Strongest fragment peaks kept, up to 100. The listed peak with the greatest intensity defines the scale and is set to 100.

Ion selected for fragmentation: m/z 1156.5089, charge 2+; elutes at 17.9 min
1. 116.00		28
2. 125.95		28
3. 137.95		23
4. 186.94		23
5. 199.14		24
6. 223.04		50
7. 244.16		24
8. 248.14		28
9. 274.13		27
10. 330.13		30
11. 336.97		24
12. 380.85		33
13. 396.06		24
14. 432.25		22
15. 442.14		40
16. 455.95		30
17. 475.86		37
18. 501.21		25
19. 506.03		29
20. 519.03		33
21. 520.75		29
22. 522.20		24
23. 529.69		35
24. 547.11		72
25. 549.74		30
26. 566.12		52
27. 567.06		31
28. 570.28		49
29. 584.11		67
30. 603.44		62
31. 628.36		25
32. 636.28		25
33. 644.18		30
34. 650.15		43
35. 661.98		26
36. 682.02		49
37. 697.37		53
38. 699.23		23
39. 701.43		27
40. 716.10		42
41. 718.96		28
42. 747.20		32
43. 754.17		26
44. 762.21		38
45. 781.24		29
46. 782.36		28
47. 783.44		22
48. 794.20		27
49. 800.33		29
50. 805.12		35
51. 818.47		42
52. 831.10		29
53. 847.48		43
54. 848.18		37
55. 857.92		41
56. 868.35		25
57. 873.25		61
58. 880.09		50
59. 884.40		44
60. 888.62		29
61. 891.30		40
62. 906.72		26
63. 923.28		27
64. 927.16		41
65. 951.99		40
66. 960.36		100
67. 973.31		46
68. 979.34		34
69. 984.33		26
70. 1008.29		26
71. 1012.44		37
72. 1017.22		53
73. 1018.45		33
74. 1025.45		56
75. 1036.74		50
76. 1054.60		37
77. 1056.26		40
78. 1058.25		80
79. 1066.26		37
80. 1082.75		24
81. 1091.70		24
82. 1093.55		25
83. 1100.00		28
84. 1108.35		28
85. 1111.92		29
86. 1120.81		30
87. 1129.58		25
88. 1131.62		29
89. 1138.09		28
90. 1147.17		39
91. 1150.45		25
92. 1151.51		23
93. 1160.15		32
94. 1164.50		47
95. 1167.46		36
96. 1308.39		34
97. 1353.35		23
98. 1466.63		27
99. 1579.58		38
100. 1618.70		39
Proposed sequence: SSADASTLNLSTGSESGAEERNE
Probability correct: 90%
Theoretical neutral mass: 2311.0048 Da; Error: -0.7 ppm; Protein: Kismet, isoform C (kis, B7Z002); Protein's organism: Drosophila melanogaster
Fragment assignments:
* 547.11 = y4
* 747.20 = y6
* 891.30 = y8
* 1164.50 = y11
* 1579.58 = y15
* 432.25 = b5
* 519.03 = b6
* 847.48 = b9
* 960.36 = b10
* 501.21 = b6-H2O
* 1131.62 = b12-NH3
* 1618.70 = b18-H2O

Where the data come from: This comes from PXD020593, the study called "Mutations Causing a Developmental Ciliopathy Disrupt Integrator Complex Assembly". The study covers Drosophila melanogaster and Homo sapiens. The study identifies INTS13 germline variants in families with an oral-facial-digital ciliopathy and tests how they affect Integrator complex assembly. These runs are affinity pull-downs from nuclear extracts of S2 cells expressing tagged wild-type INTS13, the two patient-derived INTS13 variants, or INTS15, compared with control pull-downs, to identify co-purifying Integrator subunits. The sample: strain: S2. Cleavage enzyme: trypsin. MS instrument: Orbitrap Fusion. The fragment scans are low resolution (about ±0.5 m/z).